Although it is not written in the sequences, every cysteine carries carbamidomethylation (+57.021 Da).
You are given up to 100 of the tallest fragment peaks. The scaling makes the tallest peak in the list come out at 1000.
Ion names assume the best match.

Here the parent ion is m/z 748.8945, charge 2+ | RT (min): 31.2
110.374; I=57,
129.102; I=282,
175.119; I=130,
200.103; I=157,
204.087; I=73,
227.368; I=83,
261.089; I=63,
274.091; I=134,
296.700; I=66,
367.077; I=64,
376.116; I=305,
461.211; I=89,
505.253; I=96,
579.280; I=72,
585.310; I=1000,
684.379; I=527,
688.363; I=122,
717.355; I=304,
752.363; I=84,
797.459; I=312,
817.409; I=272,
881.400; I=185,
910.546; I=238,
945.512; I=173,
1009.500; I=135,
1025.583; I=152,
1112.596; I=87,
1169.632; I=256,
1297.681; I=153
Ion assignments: 175.119 [y1 +R], 585.310 [y6], 684.379 [y7 +V], 797.459 [y8 +I], 910.546 [y9 +L], 1025.583 [y10 +D], 1112.596 [y11 +S], 1169.632 [y12 +G], 1297.681 [y13 +Q], 200.103 [b2 +AQ]
Peptide call: AQQGSDLIVPAGGQR (prob. 99%)
Precursor error: +0.1 ppm
Bond coverage: 9 of 14
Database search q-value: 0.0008
Source protein: Arfaptin-1 (ARFIP1, P53367)
Location: 89-103
Precursor neutral mass: 1495.774 Da
Order not fixed by the main ion series: A1-Q2, P10-Q14

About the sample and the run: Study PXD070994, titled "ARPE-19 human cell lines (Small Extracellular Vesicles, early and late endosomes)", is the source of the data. This sample is of Homo sapiens origin. Conditions of this sample: strain: ARPE-19; material: late endosomes; genotype: wild type. Proteins were cut into peptides with trypsin. Measured on Q Exactive HF.